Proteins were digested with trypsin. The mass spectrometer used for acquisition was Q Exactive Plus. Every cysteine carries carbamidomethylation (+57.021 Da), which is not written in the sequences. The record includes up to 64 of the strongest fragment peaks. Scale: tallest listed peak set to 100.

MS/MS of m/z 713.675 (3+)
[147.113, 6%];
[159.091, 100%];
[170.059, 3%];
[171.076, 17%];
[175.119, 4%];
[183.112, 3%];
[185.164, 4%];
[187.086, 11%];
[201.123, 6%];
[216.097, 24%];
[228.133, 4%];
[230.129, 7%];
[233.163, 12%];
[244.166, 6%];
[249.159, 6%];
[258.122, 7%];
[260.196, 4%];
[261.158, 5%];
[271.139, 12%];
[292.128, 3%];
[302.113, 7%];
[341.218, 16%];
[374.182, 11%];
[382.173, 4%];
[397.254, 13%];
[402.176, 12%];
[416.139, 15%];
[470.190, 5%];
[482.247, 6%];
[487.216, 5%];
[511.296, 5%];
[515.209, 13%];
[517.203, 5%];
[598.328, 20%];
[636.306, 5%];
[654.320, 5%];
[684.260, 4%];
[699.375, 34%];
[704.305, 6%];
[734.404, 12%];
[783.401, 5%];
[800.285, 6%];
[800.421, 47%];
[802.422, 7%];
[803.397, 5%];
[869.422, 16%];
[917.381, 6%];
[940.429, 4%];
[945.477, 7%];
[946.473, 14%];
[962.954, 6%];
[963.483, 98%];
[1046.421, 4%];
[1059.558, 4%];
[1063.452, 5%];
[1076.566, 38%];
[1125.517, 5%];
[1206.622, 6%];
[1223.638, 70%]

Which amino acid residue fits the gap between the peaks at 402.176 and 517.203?
Between the peaks lies a gap of 115.027, matching aspartate (D), for which the residue mass is 115.027.

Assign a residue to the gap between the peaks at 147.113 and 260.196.
A gap of 113.083 fits leucine or isoleucine (L/I), residue mass 113.084.

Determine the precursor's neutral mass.
2138.003 Da. Working: subtract the proton mass 1.00728 from the m/z, then multiply by 3.

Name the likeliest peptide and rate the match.
SGAWDENGVFIYTTSNHIK
Posterior probability: 0.99

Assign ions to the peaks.
| m/z | ion |
|---|---|
| 147.113 | y1 |
| 260.196 | y2 |
| 397.254 | y3 |
| 511.296 | y4 |
| 598.328 | y5 |
| 699.375 | y6 |
| 800.421 | y7 |
| 963.483 | y8 |
| 482.247 | y8++ |
| 1076.566 | y9 |
| 1223.638 | y10 |
| 869.422 | y15++ |
| 216.097 | b3 |
| 402.176 | b4 |
| 517.203 | b5 |
| 1063.452 | b10 |
| 783.401 | y7-NH3 |
| 945.477 | y8-H2O |
| 803.397 | y14-NH3++ |
| 800.285 | b8-NH3 |
| 1046.421 | b10-NH3 |
| 374.182 | a4 |
| 230.129 | int(AW-CO) |
| 233.163 | int(FI-CO) |
| 258.122 | int(AW) |
| 261.158 | int(FI) |
| 271.139 | int(NGV) |
| 302.113 | int(WD) |
| 416.139 | int(DENG) |
| 159.091 | imm W |